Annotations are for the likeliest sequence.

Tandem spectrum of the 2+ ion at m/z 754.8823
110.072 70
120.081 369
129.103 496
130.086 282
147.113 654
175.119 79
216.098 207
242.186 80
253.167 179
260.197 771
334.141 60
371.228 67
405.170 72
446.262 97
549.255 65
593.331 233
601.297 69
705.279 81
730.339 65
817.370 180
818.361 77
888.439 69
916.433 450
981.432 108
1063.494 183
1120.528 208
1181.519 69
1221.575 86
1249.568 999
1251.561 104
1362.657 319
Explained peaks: 147.113 = y1 +K, 260.197 = y2 +L, 446.262 = y4 +GE, 593.331 = y5 +F, 601.297 = b5, 730.339 = b6 +E, 817.370 = b7 +S, 916.433 = b8 +V, 1120.528 = b10 +FG, 1249.568 = b11 +E, 1362.657 = b12 +L, 129.103 = y1-H2O, 130.086 = y1-NH3, 242.186 = y2-H2O, 371.228 = y3-H2O, 1221.575 = y11-H2O, 253.167 = b2-NH3, 888.439 = a8, 334.141 = int(FGE), 120.081 = Imm-F
Top hit: IRDSEESVFGELK
Match confidence: high
Lower-ranked matches: none
Calculated monoisotopic mass: 1507.7518 Da
Intensity explained: 84%
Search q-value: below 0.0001
Taxon: Paracoccus denitrificans
Precursor neutral mass: 1507.750 Da

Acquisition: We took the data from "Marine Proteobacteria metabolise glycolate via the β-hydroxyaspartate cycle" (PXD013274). Taxonomy: Paracoccus denitrificans PD1222. Sample details: strain: PD1222; material: cells; time: mid-exponential phase; extract: SDS lysate, tryptic peptides (SP3). Digested with trypsin. Analysis was carried out on Q Exactive.